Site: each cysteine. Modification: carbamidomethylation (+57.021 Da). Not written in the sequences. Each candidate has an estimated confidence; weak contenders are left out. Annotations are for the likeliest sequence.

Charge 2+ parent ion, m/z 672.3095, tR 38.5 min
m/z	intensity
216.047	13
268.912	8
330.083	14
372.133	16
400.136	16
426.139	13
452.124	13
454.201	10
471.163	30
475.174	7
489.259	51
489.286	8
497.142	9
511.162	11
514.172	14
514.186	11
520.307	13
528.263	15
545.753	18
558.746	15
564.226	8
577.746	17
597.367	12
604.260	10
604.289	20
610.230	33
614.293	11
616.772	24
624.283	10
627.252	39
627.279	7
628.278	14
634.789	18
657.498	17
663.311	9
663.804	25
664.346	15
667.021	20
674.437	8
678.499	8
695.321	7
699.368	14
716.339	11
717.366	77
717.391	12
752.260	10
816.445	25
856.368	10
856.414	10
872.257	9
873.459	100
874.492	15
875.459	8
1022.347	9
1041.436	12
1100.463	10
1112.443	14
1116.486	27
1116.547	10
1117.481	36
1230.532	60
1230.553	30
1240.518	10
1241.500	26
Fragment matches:
  489.259 y3
  604.289 y4
  717.366 y5
  816.445 y6
  873.459 y7
  1116.486 y8
  558.746 y8^2
  1230.532 y9
  471.163 b3
  627.252 b5
  1041.436 b8
  699.368 y5-H2O
  856.414 y7-NH3
  511.162 b4-NH3
  610.230 b5-NH3
  663.311 prec-H2O^2
  663.804 prec-NH3^2
  514.172 NY[Phospho]GV internal
  1117.481 y8 M+1
Peptide candidates: {"INY[Phospho]GVLDWQR": "99%"}
Formula: C58H87N16O19P
Precursor error: -2.0 ppm
Explained intensity: 51%
Cleavages seen: 8 of 9
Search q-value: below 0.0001
Source protein: DNA polymerase epsilon catalytic subunit A (POLE, Q07864)
Protein positions: 1617-1626
Precursor neutral mass: 1342.604 Da
Order not fixed by the main ion series: Q9-R10

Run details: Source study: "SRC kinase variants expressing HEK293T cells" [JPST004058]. Sample source (organism): Homo sapiens. Cleaved with trypsin.